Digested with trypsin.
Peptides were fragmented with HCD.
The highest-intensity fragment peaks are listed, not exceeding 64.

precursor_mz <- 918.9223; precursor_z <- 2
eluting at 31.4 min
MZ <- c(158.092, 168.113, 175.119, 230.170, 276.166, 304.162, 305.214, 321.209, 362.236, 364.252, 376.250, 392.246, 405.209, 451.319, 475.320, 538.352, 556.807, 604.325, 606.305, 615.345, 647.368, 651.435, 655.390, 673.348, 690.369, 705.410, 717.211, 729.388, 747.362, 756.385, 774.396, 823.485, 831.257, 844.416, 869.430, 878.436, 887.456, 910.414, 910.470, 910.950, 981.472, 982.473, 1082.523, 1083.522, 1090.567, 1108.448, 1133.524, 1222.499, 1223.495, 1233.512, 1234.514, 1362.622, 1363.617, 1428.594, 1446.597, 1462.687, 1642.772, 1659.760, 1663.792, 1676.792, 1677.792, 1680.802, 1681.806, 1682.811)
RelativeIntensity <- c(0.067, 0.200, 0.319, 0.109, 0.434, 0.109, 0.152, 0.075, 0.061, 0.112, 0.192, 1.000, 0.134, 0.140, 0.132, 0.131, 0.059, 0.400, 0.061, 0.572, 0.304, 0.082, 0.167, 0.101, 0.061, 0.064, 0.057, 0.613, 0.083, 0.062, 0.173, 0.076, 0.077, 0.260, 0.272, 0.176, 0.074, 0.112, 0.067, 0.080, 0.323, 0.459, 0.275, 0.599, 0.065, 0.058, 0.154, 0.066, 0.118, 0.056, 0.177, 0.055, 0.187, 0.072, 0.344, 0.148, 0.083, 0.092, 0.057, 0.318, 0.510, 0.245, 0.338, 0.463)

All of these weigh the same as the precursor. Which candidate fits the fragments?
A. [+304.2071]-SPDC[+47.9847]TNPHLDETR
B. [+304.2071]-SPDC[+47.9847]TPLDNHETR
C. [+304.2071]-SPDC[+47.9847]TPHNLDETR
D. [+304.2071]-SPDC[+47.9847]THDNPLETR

Option: D; peptide: [+304.2071]-SPDC[+47.9847]THDNPLETR.

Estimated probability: 0.90
Marked peaks: y1-NH3 (158.092), y1 (175.119), y2 (276.166), tag ion (305.214), a1 (364.252), b1 (392.246), y3 (405.209), b3 (604.325), y5 (615.345), int(PDC[+47.9847]THD) (717.211), y6 (729.388), y7 (844.416), precursor-NH3++ (910.414), y8 (981.472), y9 (1082.523), b7 (1108.448), b8 (1222.499), y10 (1233.512)